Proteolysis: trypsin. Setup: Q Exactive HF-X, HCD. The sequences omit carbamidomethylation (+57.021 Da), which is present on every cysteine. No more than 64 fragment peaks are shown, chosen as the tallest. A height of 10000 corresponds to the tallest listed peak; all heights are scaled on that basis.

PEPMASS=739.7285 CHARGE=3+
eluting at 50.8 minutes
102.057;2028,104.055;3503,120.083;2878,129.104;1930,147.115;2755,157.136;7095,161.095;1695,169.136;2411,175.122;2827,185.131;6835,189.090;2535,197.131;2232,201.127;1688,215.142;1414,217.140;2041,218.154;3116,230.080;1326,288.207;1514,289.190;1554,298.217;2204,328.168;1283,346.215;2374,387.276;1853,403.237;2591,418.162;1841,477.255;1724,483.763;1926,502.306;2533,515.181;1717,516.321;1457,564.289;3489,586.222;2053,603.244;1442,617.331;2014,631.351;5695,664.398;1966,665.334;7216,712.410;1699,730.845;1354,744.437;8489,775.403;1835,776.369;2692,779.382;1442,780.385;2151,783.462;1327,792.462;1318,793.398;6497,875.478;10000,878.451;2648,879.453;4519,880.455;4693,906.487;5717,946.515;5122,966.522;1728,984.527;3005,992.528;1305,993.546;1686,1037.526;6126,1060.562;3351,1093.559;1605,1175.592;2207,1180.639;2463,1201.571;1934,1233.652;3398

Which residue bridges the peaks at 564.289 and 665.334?
They sit 101.045 apart, and that matches threonine (T) (residue mass 101.048).

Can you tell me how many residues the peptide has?
23 residues in total.

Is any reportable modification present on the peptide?
None to report.

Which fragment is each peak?
147.115,y1
218.154,y2
289.190,y3
346.215,y4
477.255,y5
564.289,y6
665.334,y7
793.398,y8
906.487,y9
1037.526,y10
1233.652,y12
617.331,y12++
185.131,b2
298.217,b3
712.410,b8
984.527,b11
1180.639,b13
129.104,y1-H2O
201.127,y2-NH3
776.369,y8-NH3
780.385,y16-NH3++
879.453,y18-H2O++
966.522,b11-H2O
157.136,a2
161.095,int(TS-CO)
169.136,int(PV-CO)
189.090,int(TS)
197.131,int(PV)
328.168,int(GAQA)
104.055,immonium M

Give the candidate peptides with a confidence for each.
AILSGAQAANSPVMIQTSMGAAK
Match confidence: very high

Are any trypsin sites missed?
None.